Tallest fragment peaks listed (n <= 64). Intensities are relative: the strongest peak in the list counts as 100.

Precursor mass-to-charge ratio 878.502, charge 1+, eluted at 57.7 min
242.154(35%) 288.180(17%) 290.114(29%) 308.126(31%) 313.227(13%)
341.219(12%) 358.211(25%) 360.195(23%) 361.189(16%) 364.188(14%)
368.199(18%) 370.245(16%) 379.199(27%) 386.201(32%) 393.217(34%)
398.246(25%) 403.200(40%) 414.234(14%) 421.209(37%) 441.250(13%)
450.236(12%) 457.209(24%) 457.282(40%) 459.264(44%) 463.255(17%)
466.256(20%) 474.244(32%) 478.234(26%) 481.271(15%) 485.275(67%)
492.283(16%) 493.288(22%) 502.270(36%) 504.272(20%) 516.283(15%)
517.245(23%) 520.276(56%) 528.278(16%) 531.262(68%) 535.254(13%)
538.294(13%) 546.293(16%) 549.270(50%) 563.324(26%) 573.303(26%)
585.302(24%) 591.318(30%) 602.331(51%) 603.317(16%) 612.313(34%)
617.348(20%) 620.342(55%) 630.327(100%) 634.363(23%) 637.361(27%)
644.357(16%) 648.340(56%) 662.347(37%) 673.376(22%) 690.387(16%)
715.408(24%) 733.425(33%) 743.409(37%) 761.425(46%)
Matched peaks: 481.271 is y4 | 538.294 is y5 | 637.361 is y6 | 242.154 is b3 | 341.219 is b4 | 398.246 is b5 | 485.275 is b6 | 648.340 is b7 | 761.425 is b8 | 463.255 is y4-18 | 520.276 is y5-18 | 690.387 is y7-18 | 630.327 is b7-18 | 743.409 is b8-18 | 313.227 is a4 | 370.245 is a5 | 457.282 is a6 | 620.342 is a7 | 733.425 is a8 | 290.114 is int(GSY-18) | 308.126 is int(GSY) | 364.188 is int(SYL) | 421.209 is int(GSYL)
Candidates, best first:
#1 GLAVGSYLV (99%)
Mods: none
Elemental formula: C41H67N9O12
Theoretical neutral mass: 877.4909 Da
Share of listed intensity explained: 43%
Cleavages seen: 6 of 8
Species: Homo sapiens
Order not shown by the fragments: G1-A3

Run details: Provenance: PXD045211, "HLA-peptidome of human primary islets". Sampled organism(s): Homo sapiens. Sample details: material: pancreatic islets; clinical group: non-diabetic donor; treatment: none (untreated); extract: HLA class I-bound peptides (W6/32 immunoprecipitation). No enzymatic digestion preceded the measurement of these peptides. Spectrometer: timsTOF SCP.